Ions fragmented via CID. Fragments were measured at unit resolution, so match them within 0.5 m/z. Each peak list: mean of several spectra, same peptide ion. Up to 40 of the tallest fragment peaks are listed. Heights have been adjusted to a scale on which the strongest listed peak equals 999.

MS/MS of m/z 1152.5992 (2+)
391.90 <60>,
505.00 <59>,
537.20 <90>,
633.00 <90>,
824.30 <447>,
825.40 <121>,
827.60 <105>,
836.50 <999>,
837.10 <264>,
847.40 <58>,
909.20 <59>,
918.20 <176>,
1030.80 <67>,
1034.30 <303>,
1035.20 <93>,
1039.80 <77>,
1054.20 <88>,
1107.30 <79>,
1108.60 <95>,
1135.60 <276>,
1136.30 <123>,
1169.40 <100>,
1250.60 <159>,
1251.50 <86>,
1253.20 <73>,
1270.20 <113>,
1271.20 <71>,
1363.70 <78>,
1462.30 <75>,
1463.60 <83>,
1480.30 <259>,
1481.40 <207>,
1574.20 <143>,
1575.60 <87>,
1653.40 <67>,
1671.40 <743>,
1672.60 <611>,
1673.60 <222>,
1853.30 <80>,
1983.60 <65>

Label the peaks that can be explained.
* 824.30 = y6
* 1034.30 = y8 +PL
* 1135.60 = y9 +T
* 1250.60 = y10 +D
* 1363.70 = y11 +L
* 1671.40 = y14 +PPN
* 836.50 = y14^2
* 918.20 = y15^2 +Y
* 1039.80 = y17^2 +QD
* 633.00 = b5
* 1054.20 = b9
* 1169.40 = b10 +D
* 1270.20 = b11 +T
* 1480.30 = b13 +PL
* 1653.40 = y14-H2O
* 1253.20 = b11-NH3
* 1462.30 = b13-H2O
* 1463.60 = b13-NH3
* 825.40 = y6 13C
* 1035.20 = y8 13C
* 1251.50 = y10 13C
* 1271.20 = b11 13C
* 1481.40 = b13 13C
* 1672.60 = y14 13C

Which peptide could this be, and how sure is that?
#1 LLQDYPPNLDTPLPYLEFR (confident, 99%)

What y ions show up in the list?
y6, y8, y9, y10, y11, y14, y15 and y17.

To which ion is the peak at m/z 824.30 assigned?
m/z 824.30, ion y6, the last 6 residues (PYLEFR), charge 1+.

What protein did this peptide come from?
SH3 and multiple ankyrin repeat domains protein 3 (Shank3, Q9JLU4), residues 73 to 91.

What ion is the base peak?
mz=836.50; ion=y14^2; description=the last 14 residues (PPNLDTPLPYLEFR), charge 2+